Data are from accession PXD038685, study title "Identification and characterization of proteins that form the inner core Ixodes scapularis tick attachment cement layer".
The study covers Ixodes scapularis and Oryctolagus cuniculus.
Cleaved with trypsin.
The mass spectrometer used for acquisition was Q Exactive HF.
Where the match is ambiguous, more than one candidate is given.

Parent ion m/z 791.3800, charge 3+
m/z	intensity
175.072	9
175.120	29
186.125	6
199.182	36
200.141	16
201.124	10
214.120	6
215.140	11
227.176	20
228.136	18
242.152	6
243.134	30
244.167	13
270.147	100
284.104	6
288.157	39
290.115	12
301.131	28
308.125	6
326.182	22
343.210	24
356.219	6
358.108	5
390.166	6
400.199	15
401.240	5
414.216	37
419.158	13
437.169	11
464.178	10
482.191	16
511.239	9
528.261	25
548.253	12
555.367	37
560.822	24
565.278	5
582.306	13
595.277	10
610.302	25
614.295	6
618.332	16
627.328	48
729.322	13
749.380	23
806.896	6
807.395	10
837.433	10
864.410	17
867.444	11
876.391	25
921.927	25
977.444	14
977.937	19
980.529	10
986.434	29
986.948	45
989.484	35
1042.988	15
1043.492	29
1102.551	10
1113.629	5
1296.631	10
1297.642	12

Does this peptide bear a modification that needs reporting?
No reportable modification.

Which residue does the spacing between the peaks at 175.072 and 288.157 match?
Observed 113.085, residue mass 113.084, matched to leucine or isoleucine (L/I).

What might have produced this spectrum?
* SSLLEDDDFDDFFRDIVPAR (confidence 99%)

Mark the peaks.
b3-H2O (270.147); b3 (288.157); y5 (555.367); y1 (175.120); y16++ (986.434); y17++ iso1 (1043.492); y15++ (921.927); y9++ (560.822); y3 (343.210); y12++ (749.380); y3-NH3 (326.182); y16-NH3++ (977.937); y14++ (864.410); y10++ (618.332); y17++ (1042.988); y16-H2O++ (977.444); y13++ iso1 (807.395); b2 (175.072); int(LLE) (356.219); y13++ (806.896); b4 (401.240)

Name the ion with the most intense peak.
The ion b3-H2O gives the peak at m/z 270.147; it corresponds to the first 3 residues (SSL), charge 1+ after loss of water.

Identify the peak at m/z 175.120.
You are looking at y1 at m/z 175.120, which corresponds to the last residue (R), charge 1+.

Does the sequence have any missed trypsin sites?
1 (after R14).